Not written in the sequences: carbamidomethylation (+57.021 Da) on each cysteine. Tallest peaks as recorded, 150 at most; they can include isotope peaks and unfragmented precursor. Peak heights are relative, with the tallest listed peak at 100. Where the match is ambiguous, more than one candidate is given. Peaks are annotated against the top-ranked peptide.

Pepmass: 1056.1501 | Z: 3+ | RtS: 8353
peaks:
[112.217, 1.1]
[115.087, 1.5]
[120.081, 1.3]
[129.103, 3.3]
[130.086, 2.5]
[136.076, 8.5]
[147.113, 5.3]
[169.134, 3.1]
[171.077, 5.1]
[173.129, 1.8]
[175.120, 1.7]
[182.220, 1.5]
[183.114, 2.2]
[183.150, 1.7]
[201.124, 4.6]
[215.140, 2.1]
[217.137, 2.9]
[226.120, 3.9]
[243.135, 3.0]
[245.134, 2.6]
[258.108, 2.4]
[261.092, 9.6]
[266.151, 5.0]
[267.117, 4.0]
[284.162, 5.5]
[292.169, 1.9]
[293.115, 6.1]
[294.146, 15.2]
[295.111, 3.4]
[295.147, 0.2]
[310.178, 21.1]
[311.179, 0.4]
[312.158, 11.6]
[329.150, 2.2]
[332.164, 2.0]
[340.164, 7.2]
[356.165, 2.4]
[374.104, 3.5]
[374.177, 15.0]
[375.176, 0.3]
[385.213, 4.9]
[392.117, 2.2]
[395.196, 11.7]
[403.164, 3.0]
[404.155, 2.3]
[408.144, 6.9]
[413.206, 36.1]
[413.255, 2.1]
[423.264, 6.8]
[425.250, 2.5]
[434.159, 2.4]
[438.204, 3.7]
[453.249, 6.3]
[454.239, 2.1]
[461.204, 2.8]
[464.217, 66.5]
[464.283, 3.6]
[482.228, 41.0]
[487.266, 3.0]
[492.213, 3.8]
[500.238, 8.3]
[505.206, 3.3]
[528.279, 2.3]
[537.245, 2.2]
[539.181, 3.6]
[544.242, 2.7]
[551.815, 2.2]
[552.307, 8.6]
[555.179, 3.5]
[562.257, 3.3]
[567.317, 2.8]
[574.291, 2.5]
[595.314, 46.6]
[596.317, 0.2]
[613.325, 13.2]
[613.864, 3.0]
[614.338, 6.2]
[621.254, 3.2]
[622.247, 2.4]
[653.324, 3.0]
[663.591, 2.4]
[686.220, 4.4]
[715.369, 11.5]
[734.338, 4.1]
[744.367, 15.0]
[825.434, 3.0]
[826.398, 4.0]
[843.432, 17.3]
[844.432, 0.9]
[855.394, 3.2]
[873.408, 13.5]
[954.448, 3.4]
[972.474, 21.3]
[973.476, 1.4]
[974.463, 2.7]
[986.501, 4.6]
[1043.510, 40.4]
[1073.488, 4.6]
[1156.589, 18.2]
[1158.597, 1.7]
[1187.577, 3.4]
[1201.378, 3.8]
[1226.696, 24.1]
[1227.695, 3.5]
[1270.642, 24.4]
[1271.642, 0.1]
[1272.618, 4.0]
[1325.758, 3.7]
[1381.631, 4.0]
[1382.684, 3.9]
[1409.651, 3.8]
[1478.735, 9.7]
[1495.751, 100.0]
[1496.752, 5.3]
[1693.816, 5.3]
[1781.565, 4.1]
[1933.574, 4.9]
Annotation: 129.103 -> y1-18 | 130.086 -> y1-17 | 136.076 -> imm Y | 147.113 -> y1 | 173.129 -> int TV-28 | 183.114 -> int TV-18 | 201.124 -> int TV | 215.140 -> int EI-28 | 217.137 -> int LM-28 | 226.120 -> int PQ | 243.135 -> int EI | 245.134 -> int LM | 258.108 -> int EQ | 261.092 -> int ME | 267.117 -> int MY-28 | 284.162 -> a3 | 292.169 -> y2-18 | 293.115 -> int YE | 294.146 -> b3-18 | 295.111 -> int MY | 295.147 -> b3-18 iso1 | 310.178 -> y2 | 311.179 -> y2 iso1 | 312.158 -> b3 | 329.150 -> int AEQ | 332.164 -> int SLM | 340.164 -> int PQN | 356.165 -> int LME-18 | 374.104 -> int EDM[Oxidation]-18 | 374.177 -> int LME | 375.176 -> int LME iso1 | 385.213 -> a4 | 392.117 -> int EDM[Oxidation] | 395.196 -> b4-18 | 408.144 -> int YED | 413.206 -> b4 | 423.264 -> y3 | 453.249 -> int PQNL | 482.228 -> b5-18 | 487.266 -> int LMEI | 492.213 -> int AEQY | 500.238 -> b5 | 537.245 -> int EIMY | 539.181 -> int MYED | 552.307 -> y4 | 555.179 -> int YEDM[Oxidation] | 595.314 -> b6-18 | 596.317 -> b6-18 iso1 | 613.325 -> b6 | 715.369 -> y5 | 744.367 -> b7 | 826.398 -> y6-17 | 843.432 -> y6 | 844.432 -> y6 iso1 | 855.394 -> b8-18 | 873.408 -> b8 | 972.474 -> y7 | 973.476 -> y7 iso1 | 986.501 -> b9 | 1043.510 -> y8 | 1156.589 -> y9 | 1270.642 -> y10 | 1271.642 -> y10 iso1 | 1409.651 -> b12 | 1478.735 -> y12-17 | 1495.751 -> y12 | 1496.752 -> y12 iso1 | 1693.816 -> y14-64
Leading candidate: [Gln->pyro-Glu]-QTVTSLMEIMYEDM[Oxidation]PQNLAEQYEIYK
Reliability: 0.70
Close rivals: [Gln->pyro-Glu]-QTVTSLMEIM[Oxidation]YEDMPQNLAEQYEIYK (0.30)
The fragments leave the site open.
From protein: Pyruvate dehydrogenase E1 component subunit alpha (pdhA, P60089)

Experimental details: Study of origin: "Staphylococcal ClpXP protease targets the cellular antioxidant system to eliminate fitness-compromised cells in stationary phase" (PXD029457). The sample under study is from Staphylococcus aureus. The peptides result from digestion with trypsin. Recorded on Orbitrap Fusion Lumos.